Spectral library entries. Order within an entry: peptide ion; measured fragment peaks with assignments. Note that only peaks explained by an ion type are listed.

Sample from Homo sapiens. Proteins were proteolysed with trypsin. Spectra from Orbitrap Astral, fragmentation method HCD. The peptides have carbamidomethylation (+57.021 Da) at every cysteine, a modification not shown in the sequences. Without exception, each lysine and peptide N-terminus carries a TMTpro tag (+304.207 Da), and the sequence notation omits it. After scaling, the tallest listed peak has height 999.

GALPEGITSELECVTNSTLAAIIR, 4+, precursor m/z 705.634
175.118 ... 114 (y(1)), 284.123 ... 83 (PEG internal), 362.236 ... 126 (b(1)), 397.208 ... 70 (LPEG internal), 401.283 ... 73 (y(3)), 433.277 ... 510 (b(2)), 471.271 ... 104 (y(9)-NH3(2+)), 543.365 ... 133 (y(5)), 546.358 ... 999 (b(3)), 656.446 ... 88 (y(6))
757.489 ... 187 (y(7)), 772.451 ... 205 (b(5)), 829.469 ... 374 (b(6)), 844.521 ... 128 (y(8)), 1059.618 ... 755 (y(10)), 1158.677 ... 82 (y(11)), 1301.711 ... 89 (y(12)-NH3)
P(correct): 99%